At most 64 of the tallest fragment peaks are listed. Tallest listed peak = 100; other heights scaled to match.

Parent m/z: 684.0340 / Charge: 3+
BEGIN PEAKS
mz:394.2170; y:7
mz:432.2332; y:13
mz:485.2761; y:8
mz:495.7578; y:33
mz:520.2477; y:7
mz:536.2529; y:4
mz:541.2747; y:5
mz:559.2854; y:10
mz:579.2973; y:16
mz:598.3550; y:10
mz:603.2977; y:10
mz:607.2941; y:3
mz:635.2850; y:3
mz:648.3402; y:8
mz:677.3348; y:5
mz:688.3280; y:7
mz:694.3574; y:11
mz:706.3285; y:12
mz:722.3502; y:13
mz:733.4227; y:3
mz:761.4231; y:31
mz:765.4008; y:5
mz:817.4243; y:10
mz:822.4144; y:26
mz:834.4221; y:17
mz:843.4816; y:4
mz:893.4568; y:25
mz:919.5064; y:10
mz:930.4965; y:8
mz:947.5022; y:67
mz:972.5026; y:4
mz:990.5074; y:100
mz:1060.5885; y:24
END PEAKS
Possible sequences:
1. LKAGDIYWIPAGSVFYLH | secure
Calculated mass: 2049.0724 Da; Error: +3.8 ppm; Bonds covered: 9 of 17; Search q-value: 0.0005; Neutral mass: 2049.080 Da; Peptide ends: one end was not made by the enzyme; Residues whose order the peaks leave open: L1-D5, S13-V14, F15-H18
Fragment assignments: y4 (579.2973), y6 (765.4008), y7 (822.4144), y8 (893.4568), y9 (990.5074), y9++ (495.7578), b5 (485.2761), b6 (598.3550), b7 (761.4231), b8 (947.5022), b9 (1060.5885), y9-H2O (972.5026), a7 (733.4227), a8 (919.5064)

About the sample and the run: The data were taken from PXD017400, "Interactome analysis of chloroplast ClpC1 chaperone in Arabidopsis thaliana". The sample comes from Arabidopsis thaliana. Experimental condition: material: rosette leaf, StrepTactin affinity eluate. The digesting enzyme was trypsin. Instrument | Q Exactive.